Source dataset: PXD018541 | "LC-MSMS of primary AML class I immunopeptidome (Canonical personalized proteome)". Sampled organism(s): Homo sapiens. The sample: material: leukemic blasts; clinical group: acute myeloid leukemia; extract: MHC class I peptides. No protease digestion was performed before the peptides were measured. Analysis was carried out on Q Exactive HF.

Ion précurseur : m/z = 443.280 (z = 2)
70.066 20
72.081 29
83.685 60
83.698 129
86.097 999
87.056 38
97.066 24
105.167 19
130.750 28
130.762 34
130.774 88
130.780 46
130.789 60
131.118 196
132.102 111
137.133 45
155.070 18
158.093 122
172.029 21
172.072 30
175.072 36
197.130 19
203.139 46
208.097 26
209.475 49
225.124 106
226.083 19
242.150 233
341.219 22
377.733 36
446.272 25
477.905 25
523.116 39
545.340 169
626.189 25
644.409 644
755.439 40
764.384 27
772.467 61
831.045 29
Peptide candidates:
- IQVVRSAL (very high)
PTMs: none; Elemental formula: C39H72N12O11; Theoretical neutral mass: 884.5444 Da; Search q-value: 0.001; Protein: Ribosome quality control complex subunit NEMF (NEMF, O60524); Residues: 362-369; Taxon: Homo sapiens; Stretches of unproven order: R5-S6
Peak labels: immonium L/I (86.10); y6 (644.41); b2 (242.15); y5 (545.34); y1 (132.10); b2-NH3 (225.12); y7 (772.47); y2 (203.14); y7-NH3 (755.44); b7^2 (377.73); immonium V (72.08); y4 (446.27); b3 (341.22)